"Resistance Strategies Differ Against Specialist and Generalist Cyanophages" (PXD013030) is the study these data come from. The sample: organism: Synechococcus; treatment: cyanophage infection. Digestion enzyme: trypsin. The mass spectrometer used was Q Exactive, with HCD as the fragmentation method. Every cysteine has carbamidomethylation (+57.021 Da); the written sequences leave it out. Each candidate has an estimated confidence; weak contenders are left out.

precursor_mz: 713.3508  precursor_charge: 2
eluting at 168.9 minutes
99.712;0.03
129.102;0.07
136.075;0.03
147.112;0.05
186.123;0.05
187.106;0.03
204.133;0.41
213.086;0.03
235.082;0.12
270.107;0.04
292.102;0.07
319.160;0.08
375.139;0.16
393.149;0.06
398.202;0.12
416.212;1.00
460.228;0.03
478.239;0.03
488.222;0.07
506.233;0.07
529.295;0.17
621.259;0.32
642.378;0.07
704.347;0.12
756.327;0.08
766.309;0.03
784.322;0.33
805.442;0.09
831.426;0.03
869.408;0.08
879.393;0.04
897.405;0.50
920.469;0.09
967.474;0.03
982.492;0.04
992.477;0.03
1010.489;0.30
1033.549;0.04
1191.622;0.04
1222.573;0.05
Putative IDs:
* HN(-17.03)GTLDYLLPDGK (confidence 75%)
* none of these (confidence 25%)
Neutral mass: 1424.687 Da
Labelled peaks: 147.112 y1 +K; 204.133 y2 +G; 319.160 y3 +D; 416.212 y4 +P; 529.295 y5 +L; 642.378 y6 +L; 805.442 y7 +Y; 920.469 y8 +D; 1033.549 y9 +L; 1191.622 y11 +GT; 235.082 b2 +HN(-17.03); 292.102 b3 +G; 393.149 b4 +T; 506.233 b5 +L; 621.259 b6 +D; 784.322 b7 +Y; 897.405 b8 +L; 1010.489 b9 +L; 1222.573 b11 +PD; 129.102 y1-18; 186.123 y2-18; 187.106 y2-17; 398.202 y4-18; 375.139 b4-18; 488.222 b5-18; 766.309 b7-18; 879.393 b8-18; 992.477 b9-18; 478.239 a5; 756.327 a7; 869.408 a8; 982.492 a9; 704.347 precursor-18(2+); 213.086 PD internal; 270.107 PDG internal; 136.075 immonium Y